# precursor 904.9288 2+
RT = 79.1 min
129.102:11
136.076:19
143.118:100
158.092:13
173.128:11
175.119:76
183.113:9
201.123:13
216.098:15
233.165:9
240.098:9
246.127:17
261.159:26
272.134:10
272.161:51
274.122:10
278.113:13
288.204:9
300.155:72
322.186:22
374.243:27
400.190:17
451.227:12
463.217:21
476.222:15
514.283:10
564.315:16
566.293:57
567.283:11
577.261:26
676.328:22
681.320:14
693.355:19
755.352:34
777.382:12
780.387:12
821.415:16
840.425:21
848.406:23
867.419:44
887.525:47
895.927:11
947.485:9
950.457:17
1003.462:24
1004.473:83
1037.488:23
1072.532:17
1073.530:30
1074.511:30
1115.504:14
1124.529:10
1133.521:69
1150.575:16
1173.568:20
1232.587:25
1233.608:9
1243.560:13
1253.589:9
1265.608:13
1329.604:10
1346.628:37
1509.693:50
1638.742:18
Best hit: (cam)-IEYNVEHSVDYVER (confidence 0.90)
Error: +3.0 ppm; Share of listed intensity explained: 58%; Backbone bonds with an ion: 11 of 13; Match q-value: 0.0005; Source protein: Syntaxin-1B (Stx1b, P61264); Residues: 232-245
Annotation:
129.102:11 none
136.076:19 imm(Y)
143.118:100 a1
158.092:13 y1-NH3
173.128:11 none
175.119:76 y1
183.113:9 none
201.123:13 none
216.098:15 none
233.165:9 none
240.098:9 none
246.127:17 none
261.159:26 none
272.134:10 none
272.161:51 a2
274.122:10 none
278.113:13 int YN
288.204:9 none
300.155:72 b2
322.186:22 none
374.243:27 none
400.190:17 none
451.227:12 none
463.217:21 b3
476.222:15 none
514.283:10 none
564.315:16 none
566.293:57 y4
567.283:11 none
577.261:26 b4
676.328:22 b5
681.320:14 y5
693.355:19 none
755.352:34 y12++
777.382:12 none
780.387:12 y6
821.415:16 none
840.425:21 none
848.406:23 none
867.419:44 y7
887.525:47 none
895.927:11 parent-H2O++
947.485:9 none
950.457:17 none
1003.462:24 none
1004.473:83 y8
1037.488:23 none
1072.532:17 none
1073.530:30 none
1074.511:30 none
1115.504:14 y9-H2O
1124.529:10 none
1133.521:69 y9
1150.575:16 none
1173.568:20 none
1232.587:25 y10
1233.608:9 none
1243.560:13 b10
1253.589:9 none
1265.608:13 none
1329.604:10 y11-NH3
1346.628:37 y11
1509.693:50 y12
1638.742:18 y13

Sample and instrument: The specimen is from Mus musculus. The sample: genotype: wild type. Cleavage enzyme: trypsin. The spectra come from Q Exactive Plus, and fragmentation was by HCD.